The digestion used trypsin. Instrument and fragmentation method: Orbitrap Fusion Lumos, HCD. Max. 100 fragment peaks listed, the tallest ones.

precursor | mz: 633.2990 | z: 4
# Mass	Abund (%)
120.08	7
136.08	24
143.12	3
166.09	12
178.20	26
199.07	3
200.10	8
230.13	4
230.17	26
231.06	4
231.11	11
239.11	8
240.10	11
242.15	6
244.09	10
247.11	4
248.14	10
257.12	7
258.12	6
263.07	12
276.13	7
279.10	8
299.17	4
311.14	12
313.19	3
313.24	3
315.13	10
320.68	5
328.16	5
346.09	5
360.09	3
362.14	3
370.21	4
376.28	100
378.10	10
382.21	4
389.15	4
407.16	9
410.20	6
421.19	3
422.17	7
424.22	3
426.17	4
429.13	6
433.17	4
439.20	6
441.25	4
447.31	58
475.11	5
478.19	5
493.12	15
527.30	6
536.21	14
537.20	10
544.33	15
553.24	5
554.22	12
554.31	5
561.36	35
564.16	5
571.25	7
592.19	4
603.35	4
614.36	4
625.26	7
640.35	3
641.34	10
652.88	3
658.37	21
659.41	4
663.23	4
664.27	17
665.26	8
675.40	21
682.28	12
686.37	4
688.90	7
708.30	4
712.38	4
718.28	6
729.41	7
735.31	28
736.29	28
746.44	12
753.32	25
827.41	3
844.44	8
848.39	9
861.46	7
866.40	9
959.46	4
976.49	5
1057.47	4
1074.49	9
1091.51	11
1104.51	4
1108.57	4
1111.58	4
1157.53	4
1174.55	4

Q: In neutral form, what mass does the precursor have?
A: 2529.167 Da = 4 × (m/z − 1.00728).

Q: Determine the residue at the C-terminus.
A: That is lysine (K).

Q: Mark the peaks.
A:
m/z 376.28: y1
m/z 447.31: y2
m/z 561.36: y3
m/z 736.29: b6-NH3
m/z 735.31: b6-H2O
m/z 230.17: cleaved tag
m/z 753.32: b6
m/z 136.08: Y immonium
m/z 675.40: y4
m/z 658.37: y4-NH3
m/z 664.27: b5-H2O
m/z 544.33: y3-NH3
m/z 493.12: internal-M[Oxidation]DDD
m/z 536.21: b4-H2O
m/z 263.07: internal-M[Oxidation]D
m/z 682.28: b5
m/z 746.44: y5
m/z 554.22: b4
m/z 1091.51: y8
m/z 244.09: internal-DQ
m/z 248.14: a2
m/z 537.20: b4-NH3
m/z 315.13: internal-DQA
m/z 378.10: internal-M[Oxidation]DD
m/z 1074.49: y8-NH3
m/z 848.39: b7-H2O
m/z 407.16: internal-YDQ
m/z 866.40: b7
m/z 279.10: internal-YD
m/z 844.44: y6-NH3
m/z 665.26: b5-NH3
m/z 200.10: internal-QA
m/z 257.12: internal-QQ
m/z 422.17: b3-NH3
m/z 276.13: b2
m/z 729.41: y5-NH3
m/z 861.46: y6
m/z 120.08: F immonium
m/z 439.20: b3
m/z 258.12: b2-H2O
m/z 242.15: internal-LQ
m/z 328.16: internal-QQA
m/z 478.19: internal-YDQA
m/z 976.49: y7
m/z 346.09: internal-DDD
m/z 1104.51: b9-H2O
m/z 370.21: internal-LQQ
m/z 959.46: y7-NH3
m/z 299.17: internal-QAV
m/z 426.17: internal-FYD
m/z 441.25: internal-QALQ
m/z 1174.55: y9-CH4SO
m/z 433.17: internal-AVM[Oxidation]D
m/z 231.06: internal-DD
m/z 247.11: internal-VM[Oxidation]
m/z 421.19: b3-H2O
m/z 362.14: internal-VM[Oxidation]D
m/z 313.19: internal-QAL

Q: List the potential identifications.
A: QFYDQALQQAVM[Oxidation]DDDANNAK[TMT6plex]
Chance of being right: 99%

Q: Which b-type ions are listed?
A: b2, b3, b4, b5, b6 and b7.

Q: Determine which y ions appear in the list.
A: y1, y2, y3, y4, y5, y6, y7 and y8.

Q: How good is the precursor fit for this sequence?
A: From the calculated m/z, 633.2984, an error of +1.0 ppm follows.

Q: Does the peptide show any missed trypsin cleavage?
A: Missed sites: 0.